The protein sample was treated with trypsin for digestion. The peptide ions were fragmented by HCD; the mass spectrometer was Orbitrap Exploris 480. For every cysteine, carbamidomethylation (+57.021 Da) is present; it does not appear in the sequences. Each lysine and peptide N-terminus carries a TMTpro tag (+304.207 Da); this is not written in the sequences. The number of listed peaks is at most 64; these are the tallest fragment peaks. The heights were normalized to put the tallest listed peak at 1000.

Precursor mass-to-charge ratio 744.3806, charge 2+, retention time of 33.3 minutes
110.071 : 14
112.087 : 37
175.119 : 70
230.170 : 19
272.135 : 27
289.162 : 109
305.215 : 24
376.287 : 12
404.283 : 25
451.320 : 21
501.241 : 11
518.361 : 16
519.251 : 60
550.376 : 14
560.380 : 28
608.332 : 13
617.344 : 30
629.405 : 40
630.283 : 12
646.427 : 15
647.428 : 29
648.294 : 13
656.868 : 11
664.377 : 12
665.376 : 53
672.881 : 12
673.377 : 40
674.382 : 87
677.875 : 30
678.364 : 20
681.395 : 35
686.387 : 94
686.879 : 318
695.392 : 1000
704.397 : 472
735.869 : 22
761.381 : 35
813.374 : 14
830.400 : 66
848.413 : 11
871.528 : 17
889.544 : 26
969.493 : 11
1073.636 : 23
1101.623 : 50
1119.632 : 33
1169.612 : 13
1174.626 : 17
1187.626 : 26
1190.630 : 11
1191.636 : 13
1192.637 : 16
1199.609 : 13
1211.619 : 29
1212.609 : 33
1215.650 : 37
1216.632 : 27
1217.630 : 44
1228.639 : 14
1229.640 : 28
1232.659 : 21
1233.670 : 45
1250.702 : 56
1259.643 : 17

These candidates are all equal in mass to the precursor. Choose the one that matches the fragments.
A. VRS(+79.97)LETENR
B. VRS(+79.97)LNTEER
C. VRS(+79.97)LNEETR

A, VRS(+79.97)LETENR. Matched b and y fragment ions: 8 for A, 5 for B and 6 for C.

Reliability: 0.99
Fragment annotation: 175.119 -> y1 +R, 289.162 -> y2 +N, 519.251 -> y4 +TE, 648.294 -> y5 +E, 761.381 -> y6 +L, 404.283 -> b1 +V, 560.380 -> b2 +R, 1199.609 -> b7, 272.135 -> y2-NH3, 501.241 -> y4-H2O, 630.283 -> y5-H2O, 830.400 -> y7-H3PO4, 629.405 -> b3-H3PO4, 871.528 -> b5-H3PO4, 1101.623 -> b7-H3PO4, 608.332 -> b8-H3PO4++, 376.287 -> a1, 695.392 -> precursor-H3PO4++, 735.869 -> precursor-NH3++, 112.087 -> immonium R-NH3, 305.215 -> cleaved tag